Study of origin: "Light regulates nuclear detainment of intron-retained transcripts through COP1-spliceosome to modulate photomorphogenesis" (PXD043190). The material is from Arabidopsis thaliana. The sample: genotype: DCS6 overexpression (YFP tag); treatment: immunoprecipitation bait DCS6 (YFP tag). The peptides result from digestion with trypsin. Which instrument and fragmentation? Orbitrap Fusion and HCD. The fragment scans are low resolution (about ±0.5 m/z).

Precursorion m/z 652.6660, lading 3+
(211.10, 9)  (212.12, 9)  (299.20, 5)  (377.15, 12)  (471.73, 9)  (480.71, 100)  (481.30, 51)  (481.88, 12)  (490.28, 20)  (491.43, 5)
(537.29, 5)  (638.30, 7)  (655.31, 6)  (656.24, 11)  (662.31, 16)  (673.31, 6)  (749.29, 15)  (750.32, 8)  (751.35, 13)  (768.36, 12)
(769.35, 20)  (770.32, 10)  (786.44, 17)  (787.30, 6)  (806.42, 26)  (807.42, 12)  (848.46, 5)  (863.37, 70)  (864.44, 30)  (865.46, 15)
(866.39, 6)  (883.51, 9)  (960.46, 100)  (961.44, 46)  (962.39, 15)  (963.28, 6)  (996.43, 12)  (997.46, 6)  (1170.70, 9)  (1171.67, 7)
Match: GEGTTLNLPLPGGSGDIAMR
Estimated probability: 0.99
Chemical formula: C82H138N24O29S
Monoisotopic mass: 1954.9782 Da
Error: -1.0 ppm
Bond coverage: 10 of 19
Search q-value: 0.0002
Precursor neutral mass: 1954.976 Da
Residues the ladder does not order: G1-N7, G15-D16, A18-R20
Fragment matches: {"377.15": "y3+", "490.28": "y4+", "662.31": "y6+", "749.29": "y7+", "806.42": "y8+", "863.37": "y9+", "960.46": "y10+", "480.71": "y10++", "537.29": "y11++", "1170.70": "y12+", "673.31": "b7+", "786.44": "b8+", "883.51": "b9+", "996.43": "b10+", "471.73": "y10-H2O++", "655.31": "b7-H2O+", "656.24": "b7-NH3+", "768.36": "b8-H2O+", "769.35": "b8-NH3+", "491.43": "y4+ isotope", "750.32": "y7+ isotope", "770.32": "b8-NH3+ isotope", "787.30": "b8+ isotope", "807.42": "y8+ isotope", "864.44": "y9+ isotope", "961.44": "y10+ isotope", "997.46": "b10+ isotope", "1171.67": "y12+ isotope"}